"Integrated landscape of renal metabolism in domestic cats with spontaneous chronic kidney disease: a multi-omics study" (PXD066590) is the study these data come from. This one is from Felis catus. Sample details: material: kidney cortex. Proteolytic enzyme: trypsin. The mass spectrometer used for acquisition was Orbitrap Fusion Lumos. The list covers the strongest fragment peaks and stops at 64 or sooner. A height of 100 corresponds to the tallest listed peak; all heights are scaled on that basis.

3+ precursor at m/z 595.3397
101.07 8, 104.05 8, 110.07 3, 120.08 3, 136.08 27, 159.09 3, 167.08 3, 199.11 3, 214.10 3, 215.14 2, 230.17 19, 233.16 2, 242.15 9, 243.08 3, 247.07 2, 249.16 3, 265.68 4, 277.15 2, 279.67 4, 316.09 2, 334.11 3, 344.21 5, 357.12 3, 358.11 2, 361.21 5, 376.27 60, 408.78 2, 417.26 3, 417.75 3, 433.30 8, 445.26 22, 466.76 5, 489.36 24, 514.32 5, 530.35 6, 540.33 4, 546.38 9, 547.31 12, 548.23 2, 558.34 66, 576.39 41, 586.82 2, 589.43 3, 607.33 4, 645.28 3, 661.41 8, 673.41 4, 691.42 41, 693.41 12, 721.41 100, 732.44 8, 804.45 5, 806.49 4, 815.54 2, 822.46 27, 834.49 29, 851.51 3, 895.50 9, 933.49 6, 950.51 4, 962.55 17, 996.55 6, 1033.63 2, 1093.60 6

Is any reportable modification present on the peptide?
Yes, namely a TMT 6/10/11-plex tag on the N-terminus and a TMT 6/10/11-plex tag on K11.

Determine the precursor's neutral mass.
Computed: 1782.997 Da. Method: (m/z − 1.00728) × 3.

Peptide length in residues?
It contains 11 residues.

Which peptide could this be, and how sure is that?
* (tmt)-NTLYLQMDSLK(tmt) (99%)

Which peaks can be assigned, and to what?
101.07	imm. Q
104.05	imm. M
136.08	imm. Y
215.14	int(TL)
230.17	tag ion
242.15	int(LQ)
247.07	int(MD)
249.16	int(LY-CO)
277.15	int(LY)
316.09	int(MDS-H2O)
334.11	int(MDS)
344.21	b1
376.27	y1
417.26	a2
445.26	b2
466.76	y6-H2O 2+
489.36	y2
530.35	a3
540.33	b3-H2O
558.34	b3
576.39	y3
673.41	y4-H2O
691.42	y4
693.41	a4
721.41	b4
804.45	y5-H2O
806.49	a5
822.46	y5
834.49	b5
933.49	y6-NH3
950.51	y6
962.55	b6

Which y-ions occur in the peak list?
y1, y2, y3, y4, y5 and y6.

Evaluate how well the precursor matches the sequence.
We calculate m/z 595.3391, so the error is +1.0 ppm.